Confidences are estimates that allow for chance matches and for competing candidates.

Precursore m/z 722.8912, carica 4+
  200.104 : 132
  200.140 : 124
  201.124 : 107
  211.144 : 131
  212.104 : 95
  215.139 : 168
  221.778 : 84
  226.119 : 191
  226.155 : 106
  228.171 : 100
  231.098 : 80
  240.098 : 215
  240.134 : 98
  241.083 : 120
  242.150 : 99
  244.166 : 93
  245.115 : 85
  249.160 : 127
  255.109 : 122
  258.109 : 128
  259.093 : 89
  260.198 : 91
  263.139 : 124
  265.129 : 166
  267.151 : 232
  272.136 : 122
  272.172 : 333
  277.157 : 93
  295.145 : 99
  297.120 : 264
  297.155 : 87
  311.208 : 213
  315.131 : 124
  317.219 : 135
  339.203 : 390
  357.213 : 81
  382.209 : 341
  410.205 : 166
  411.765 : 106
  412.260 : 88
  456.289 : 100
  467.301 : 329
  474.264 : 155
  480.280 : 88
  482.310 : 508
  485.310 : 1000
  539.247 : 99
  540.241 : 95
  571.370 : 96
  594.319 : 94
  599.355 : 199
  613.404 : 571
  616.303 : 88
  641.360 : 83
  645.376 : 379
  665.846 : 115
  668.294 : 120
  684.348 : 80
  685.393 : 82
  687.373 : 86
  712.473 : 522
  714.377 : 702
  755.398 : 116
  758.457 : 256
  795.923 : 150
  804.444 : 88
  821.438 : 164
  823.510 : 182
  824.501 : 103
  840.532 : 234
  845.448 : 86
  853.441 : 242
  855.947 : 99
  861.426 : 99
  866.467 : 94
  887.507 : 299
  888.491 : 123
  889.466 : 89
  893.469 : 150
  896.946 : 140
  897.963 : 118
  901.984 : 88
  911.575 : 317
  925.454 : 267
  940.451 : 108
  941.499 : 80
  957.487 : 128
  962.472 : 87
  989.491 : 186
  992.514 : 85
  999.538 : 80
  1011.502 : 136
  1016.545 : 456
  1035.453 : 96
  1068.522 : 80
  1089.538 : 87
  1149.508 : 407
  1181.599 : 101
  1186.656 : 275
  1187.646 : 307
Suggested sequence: DRLTIN(deam)M(ox)VDRVLFDSGQAQVKPAGLK
Probability correct: 99%
Elemental formula: C125H210N36O40S; Monoisotopic mass: 2887.5226 Da; Precursor mass error: +4.5 ppm; Bond coverage: 17 of 25; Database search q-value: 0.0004; Protein: OmpA-like domain-containing protein (NITMOv2_2507, A0A0K2GD97); Position in protein: 380-405; Taxon: Nitrospira moscoviensis; Observed mass: 2887.536 Da; Stretches of unproven order: D1-R2, L3-I5, V8-R10, L12-F13, P22-A23, L25-K26
Fragment matches: 226.119 (internal-PAG), 242.150 (internal-AGL), 255.109 (b2-NH3), 260.198 (y2), 272.136 (b2), 317.219 (y3), 339.203 (internal-PAGL), 412.260 (y8-NH3(2+)), 456.289 (y9(2+)), 485.310 (y5), 599.355 (b5), 613.404 (y6), 616.303 (b10(2+)), 665.846 (b11(2+)), 712.473 (y7), 714.377 (b6), 795.923 (b13(2+)), 823.510 (y8-NH3), 840.532 (y8), 853.441 (b14(2+)), 861.426 (b7), 896.946 (b15(2+)), 911.575 (y9), 925.454 (b16(2+)), 989.491 (b17(2+))

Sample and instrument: Sample organism: Nitrospira moscoviensis. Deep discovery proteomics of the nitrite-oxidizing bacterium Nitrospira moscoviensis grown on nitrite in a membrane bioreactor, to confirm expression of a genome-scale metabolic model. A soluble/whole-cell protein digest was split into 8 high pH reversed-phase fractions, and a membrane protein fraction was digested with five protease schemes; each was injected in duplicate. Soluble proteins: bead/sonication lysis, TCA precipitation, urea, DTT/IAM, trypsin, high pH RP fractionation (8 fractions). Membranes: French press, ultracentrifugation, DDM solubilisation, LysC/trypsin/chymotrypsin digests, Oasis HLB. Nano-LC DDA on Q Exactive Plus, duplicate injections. Sample details: strain: M-1; genome: NZ_CP011801.1; material: cells; medium: NOB mineral salts medium with nitrite; setting: membrane bioreactor, steady state; extract: membrane protein fraction (DDM solubilised). The protein sample was treated with trypsin for digestion.